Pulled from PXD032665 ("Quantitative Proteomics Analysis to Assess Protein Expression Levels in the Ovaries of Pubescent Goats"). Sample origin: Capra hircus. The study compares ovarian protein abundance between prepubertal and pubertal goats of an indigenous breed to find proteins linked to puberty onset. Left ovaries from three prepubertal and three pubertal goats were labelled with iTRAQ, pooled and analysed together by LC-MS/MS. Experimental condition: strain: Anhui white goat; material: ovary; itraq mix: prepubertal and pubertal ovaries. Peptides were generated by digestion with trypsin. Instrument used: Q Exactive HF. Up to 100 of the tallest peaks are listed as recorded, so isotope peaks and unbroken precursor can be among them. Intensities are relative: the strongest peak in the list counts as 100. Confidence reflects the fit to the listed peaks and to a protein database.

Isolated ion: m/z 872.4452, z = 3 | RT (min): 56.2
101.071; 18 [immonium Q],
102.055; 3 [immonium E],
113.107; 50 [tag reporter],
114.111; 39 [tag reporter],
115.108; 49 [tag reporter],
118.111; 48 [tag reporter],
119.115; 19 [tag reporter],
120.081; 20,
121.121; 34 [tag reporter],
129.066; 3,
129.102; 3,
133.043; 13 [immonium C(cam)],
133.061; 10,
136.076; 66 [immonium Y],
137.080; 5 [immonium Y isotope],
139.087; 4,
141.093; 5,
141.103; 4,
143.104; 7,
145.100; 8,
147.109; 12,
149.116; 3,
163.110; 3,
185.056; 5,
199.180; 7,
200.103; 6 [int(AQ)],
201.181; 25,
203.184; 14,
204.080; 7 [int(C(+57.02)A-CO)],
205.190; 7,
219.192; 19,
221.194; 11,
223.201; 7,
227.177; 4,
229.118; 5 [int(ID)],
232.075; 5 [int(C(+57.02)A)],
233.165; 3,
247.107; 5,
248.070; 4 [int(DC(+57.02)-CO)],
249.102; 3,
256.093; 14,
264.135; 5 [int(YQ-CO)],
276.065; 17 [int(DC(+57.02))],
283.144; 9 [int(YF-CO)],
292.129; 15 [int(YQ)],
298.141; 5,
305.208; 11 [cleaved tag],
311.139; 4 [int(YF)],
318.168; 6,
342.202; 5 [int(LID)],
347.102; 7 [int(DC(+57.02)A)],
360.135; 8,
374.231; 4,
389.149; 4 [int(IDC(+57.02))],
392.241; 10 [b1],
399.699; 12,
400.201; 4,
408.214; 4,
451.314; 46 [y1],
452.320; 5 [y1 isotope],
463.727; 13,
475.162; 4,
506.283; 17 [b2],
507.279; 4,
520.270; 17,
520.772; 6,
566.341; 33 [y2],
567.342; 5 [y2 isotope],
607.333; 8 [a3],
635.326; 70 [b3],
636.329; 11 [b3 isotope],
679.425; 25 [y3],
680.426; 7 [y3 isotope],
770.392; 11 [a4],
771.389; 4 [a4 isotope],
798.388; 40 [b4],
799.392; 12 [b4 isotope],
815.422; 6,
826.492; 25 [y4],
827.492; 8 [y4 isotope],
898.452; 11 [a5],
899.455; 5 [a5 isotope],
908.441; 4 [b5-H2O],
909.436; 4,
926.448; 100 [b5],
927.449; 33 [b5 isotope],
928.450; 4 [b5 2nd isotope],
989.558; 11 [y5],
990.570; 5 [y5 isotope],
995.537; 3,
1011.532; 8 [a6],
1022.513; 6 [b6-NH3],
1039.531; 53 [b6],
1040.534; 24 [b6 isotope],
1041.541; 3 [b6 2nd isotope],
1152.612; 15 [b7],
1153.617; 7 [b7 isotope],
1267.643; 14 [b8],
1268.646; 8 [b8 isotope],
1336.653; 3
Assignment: (+304.21)-SNEYQLIDC(+57.02)AQYFLDK(+304.21) (confident)
PTMs: an iTRAQ 8-plex tag on the N-terminus, carbamidomethylation on C9 and an iTRAQ 8-plex tag on K16
Theoretical neutral mass: 2614.3199 Da
Backbone bonds with an ion: 13 of 15